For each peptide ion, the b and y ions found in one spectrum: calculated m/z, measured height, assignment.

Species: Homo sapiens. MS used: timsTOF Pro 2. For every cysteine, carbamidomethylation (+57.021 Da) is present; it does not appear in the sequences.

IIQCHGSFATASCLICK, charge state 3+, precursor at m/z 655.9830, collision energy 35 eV
593.787	999 = b11++
851.411	865 = y7
870.387	494 = y15++
476.733	429 = y8++
652.324	410 = b5
472.226	402 = b8++
637.303	341 = b12++
952.459	337 = y8
533.312	333 = y4
420.228	314 = y3
1023.496	299 = y9
717.319	280 = b13++
515.265	256 = b4
943.445	230 = b8
926.929	210 = y16++
355.234	199 = b3
307.143	184 = y2
796.377	176 = b7
693.342	168 = y5
780.374	145 = y6
709.345	122 = b6
1170.565	80 = y10
1451.677	73 = y13
1014.483	38 = b9
1115.530	38 = b10

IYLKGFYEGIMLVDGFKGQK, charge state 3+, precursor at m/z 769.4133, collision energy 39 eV
779.405	999 = y7
561.802	951 = y10++
390.239	897 = b3
664.378	883 = y6
460.288	877 = y4
592.821	877 = b10++
878.473	700 = y8
894.953	679 = y16++
792.908	646 = y14++
658.341	625 = b11++
496.282	612 = y9++
536.279	612 = b9++
722.424	571 = b6
1016.534	550 = b18++
332.193	537 = y3
1014.529	517 = b8
991.557	510 = y9
1097.074	496 = y19++
1315.676	469 = b11
507.768	462 = b8++
518.334	421 = b4
1122.598	401 = y10
1292.703	380 = y12
1071.551	360 = b9
1015.543	326 = y18++
959.001	320 = y17++
1428.760	299 = b12
575.355	279 = b5
1184.635	231 = b10
711.376	177 = y13++
1421.746	68 = y13

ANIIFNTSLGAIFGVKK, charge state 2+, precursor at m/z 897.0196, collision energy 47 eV
299.171	999 = b3
578.366	882 = y5
1019.625	556 = y10
431.298	537 = y4
275.208	527 = y2
1381.784	462 = y13
819.509	448 = y8
1102.589	443 = b11
691.450	411 = y6
1494.868	350 = y14
932.593	345 = y9
1120.672	318 = y11
1031.552	299 = b10
673.367	294 = b6
774.414	271 = b7
762.487	261 = y7
559.324	252 = b5
861.446	238 = b8
1234.715	205 = y12
1646.927	159 = b16
412.255	117 = b4
1215.673	89 = b12

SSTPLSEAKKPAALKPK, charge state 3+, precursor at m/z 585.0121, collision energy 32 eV
739.459	999 = y14++
789.983	411 = y15++
590.874	332 = y11++
634.390	332 = y12++
556.382	324 = y5
372.261	313 = y3
690.932	305 = y13++
244.166	302 = y2
362.739	290 = y7++
627.419	275 = y6
833.499	241 = y16++
1051.699	238 = y10
980.661	226 = y9
1029.557	219 = b10
755.435	177 = b15++
852.567	166 = y8
724.472	121 = y7
1267.773	72 = y12

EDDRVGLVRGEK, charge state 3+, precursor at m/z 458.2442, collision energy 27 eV
489.278	999 = y4
613.810	945 = b11++
520.778	924 = b9++
429.264	859 = y8++
379.730	849 = y7++
857.520	849 = y8
333.177	838 = y3
564.828	774 = y10++
622.341	763 = y11++
785.379	730 = b7
758.452	709 = y7
701.430	687 = y6
672.295	526 = b6
588.346	419 = y5

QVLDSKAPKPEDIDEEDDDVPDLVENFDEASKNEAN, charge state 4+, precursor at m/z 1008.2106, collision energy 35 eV
575.278	999 = y5
733.348	855 = y7
333.140	787 = y3
896.405	787 = y16++
662.310	779 = y6
977.417	779 = y9
1396.653	754 = b25++
1120.016	711 = b20++
619.768	703 = y11++
1332.132	669 = b24++
1453.675	652 = b26++
684.289	508 = y12++
967.557	500 = b9
862.390	491 = y8
1282.598	483 = b23++
204.098	466 = y2
1238.528	381 = y11
1367.571	372 = y12
1124.485	313 = y10
447.183	288 = y4
1466.639	288 = y13

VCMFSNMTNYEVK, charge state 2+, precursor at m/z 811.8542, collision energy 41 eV
538.215	999 = b4
391.147	637 = b3
538.287	610 = y4
1363.602	610 = y11
998.461	566 = y8
375.224	548 = y3
1085.493	469 = y9
652.330	460 = y5
260.106	433 = b2
870.331	371 = b7
753.378	354 = y6
1232.562	354 = y10
884.418	345 = y7
1377.527	283 = b11
1085.421	168 = b9
1248.485	88 = b10

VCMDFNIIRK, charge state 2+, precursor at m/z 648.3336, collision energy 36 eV
1036.561	999 = y8
303.214	840 = y2
643.425	824 = y5
506.174	721 = b4
260.106	634 = b2
416.298	602 = y3
790.493	587 = y6
905.520	539 = y7
529.382	428 = y4
880.369	428 = b7
1149.554	71 = b9
1196.591	71 = y9

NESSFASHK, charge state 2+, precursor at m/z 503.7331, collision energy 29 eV
284.172	999 = y2
371.204	894 = y3
331.125	727 = b3
763.373	727 = y7
589.309	710 = y5
636.262	596 = b6
892.416	596 = y8
244.093	561 = b2
676.341	193 = y6

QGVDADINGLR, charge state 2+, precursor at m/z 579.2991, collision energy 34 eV
873.442	999 = y8
572.352	614 = y5
459.267	459 = y4
758.416	425 = y7
813.374	390 = b8
1029.532	333 = y10
345.224	327 = y3
972.511	258 = y9
687.378	224 = y6

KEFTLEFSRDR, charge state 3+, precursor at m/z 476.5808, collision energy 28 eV
650.320	999 = y10++
585.799	750 = y9++
461.741	530 = y7++
512.265	516 = y8++
809.390	506 = y6
340.677	460 = y5++
533.279	375 = y4
619.345	267 = b5
748.388	239 = b6

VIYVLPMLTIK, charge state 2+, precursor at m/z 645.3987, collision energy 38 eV
815.506	999 = y7
914.574	689 = y8
1077.638	522 = y9
605.369	507 = y5
702.422	492 = y6
361.245	484 = y3
588.376	477 = b5
475.292	356 = b4
376.223	204 = b3

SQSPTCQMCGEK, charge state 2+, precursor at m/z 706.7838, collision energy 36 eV
912.337	999 = y7
333.177	932 = y3
752.307	903 = y6
216.098	836 = b2
493.208	682 = y4
1197.470	672 = y10
303.130	634 = b3
624.248	634 = y5
1110.438	538 = y9
1013.385	442 = y8
920.360	384 = b8

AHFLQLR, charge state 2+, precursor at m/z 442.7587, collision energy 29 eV
676.414	999 = y5
356.172	907 = b3
209.103	764 = b2
416.262	479 = y3
529.346	438 = y4